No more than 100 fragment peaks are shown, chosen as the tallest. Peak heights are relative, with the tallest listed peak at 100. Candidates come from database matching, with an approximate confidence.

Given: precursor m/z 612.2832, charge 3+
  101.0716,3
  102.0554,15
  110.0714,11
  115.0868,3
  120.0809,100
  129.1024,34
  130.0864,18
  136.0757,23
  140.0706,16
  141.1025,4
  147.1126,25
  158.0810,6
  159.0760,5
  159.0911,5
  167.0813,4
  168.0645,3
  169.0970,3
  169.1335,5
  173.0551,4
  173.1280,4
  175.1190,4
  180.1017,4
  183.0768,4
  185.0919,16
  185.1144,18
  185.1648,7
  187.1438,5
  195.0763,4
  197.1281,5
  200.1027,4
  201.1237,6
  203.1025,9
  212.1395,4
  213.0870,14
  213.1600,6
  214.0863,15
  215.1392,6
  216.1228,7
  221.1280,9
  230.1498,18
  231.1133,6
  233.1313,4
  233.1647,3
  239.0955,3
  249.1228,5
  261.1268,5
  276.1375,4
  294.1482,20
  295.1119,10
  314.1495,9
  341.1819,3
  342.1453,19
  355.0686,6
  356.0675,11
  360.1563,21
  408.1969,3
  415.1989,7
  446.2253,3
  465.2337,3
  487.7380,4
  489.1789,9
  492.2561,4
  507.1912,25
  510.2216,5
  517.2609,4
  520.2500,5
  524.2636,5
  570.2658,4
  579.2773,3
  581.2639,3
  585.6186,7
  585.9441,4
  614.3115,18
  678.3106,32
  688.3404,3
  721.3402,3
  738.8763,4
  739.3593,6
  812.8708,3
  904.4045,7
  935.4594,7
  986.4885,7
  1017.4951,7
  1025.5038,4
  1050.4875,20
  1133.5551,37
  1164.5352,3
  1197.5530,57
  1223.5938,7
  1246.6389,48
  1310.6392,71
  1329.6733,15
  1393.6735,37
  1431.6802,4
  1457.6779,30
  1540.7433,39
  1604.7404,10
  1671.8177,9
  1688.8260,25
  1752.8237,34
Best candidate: ETFM(ox)LFDRTPASEM(ox)K [0.99]
PTMs: oxidation on M4 and oxidation on M14
Elemental formula: C79H123N19O27S2
Mass error: +0.0 ppm
Matched intensity: 61%
Protein: Myosin light chain 4 (myl4, Q4QRD2)
Species: Danio rerio
Peak assignments: y1 +K (147.11), y2 +M(ox) (294.15), y4 +SE (510.22), y5 +A (581.26), y6 +P (678.31), y8 +RT (935.46), y9 +D (1050.49), y10 +F (1197.55), y11 +L (1310.64), y12 +M(ox) (1457.68), y13 +F (1604.74), y1-H2O (129.10), y1-NH3 (130.09), y2-CH4SO (230.15), y2-H2O (276.14), y4-CH4SO (446.23), y5-CH4SO (517.26), y6-CH4SO (614.31), y9-CH4SO (986.49), y10-CH4SO (1133.56), y11-CH4SO (1246.64), y12-CH4SO (1393.67), y13-CH4SO (1540.74), b2-H2O (213.09), b3-H2O (360.16), b4-H2O (507.19), b9-H2O^2 (570.27), a1 (102.06), a2 (203.10), int FM(ox)L (408.20), int FDRT (520.25), immonium F (120.08)

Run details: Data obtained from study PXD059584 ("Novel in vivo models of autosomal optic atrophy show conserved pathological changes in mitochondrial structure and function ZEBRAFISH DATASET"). The analysed material came from Danio rerio. Experimental condition: material: larval heads. Digestion of the proteins employed trypsin. MS instrument: Q Exactive. The software merged each recognised isotope cluster into one peak at charge 1.